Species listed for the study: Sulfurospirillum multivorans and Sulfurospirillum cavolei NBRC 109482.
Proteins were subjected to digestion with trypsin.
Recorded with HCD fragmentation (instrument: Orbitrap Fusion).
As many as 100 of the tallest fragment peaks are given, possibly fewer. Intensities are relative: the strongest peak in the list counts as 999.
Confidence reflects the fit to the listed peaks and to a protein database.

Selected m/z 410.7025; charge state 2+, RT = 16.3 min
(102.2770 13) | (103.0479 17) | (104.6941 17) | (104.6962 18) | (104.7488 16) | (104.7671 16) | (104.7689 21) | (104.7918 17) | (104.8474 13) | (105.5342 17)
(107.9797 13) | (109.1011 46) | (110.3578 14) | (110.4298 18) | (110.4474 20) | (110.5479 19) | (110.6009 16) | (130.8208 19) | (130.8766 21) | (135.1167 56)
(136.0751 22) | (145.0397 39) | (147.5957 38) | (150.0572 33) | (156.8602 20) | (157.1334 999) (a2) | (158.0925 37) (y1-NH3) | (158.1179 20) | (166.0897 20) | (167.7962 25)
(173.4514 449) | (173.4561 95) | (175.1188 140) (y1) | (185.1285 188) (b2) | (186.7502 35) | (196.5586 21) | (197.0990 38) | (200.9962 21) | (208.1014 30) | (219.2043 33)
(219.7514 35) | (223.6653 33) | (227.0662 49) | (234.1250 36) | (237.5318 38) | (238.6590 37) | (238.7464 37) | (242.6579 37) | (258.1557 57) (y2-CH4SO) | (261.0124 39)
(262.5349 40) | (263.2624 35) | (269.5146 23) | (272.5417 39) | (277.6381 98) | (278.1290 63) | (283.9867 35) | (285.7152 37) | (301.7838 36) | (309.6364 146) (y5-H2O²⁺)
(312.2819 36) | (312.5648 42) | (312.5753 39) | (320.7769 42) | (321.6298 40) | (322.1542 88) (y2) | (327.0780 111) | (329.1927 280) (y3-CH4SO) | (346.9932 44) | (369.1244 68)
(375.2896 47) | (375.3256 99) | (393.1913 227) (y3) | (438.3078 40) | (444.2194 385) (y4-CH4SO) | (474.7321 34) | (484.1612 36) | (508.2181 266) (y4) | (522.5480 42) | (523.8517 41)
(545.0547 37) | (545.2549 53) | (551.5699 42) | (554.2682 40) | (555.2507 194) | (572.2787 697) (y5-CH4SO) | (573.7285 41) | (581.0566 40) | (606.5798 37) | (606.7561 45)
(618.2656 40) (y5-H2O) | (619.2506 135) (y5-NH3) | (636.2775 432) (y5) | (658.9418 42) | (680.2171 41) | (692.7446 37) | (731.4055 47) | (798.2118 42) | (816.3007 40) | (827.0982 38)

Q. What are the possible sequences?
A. ALQDAM(ox)R [0.99]

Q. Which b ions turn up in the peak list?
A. b2.

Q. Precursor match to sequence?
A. The calculated m/z equals 410.7027; accordingly, the error equals -0.5 ppm.

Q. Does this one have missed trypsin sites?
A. No missed cleavages.

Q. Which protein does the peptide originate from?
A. Rubrerythrin (CFH80_02235, A0A2D3WCW2, Sulfurospirillum cavolei), residues 162 to 168 (shared; other genes: 1).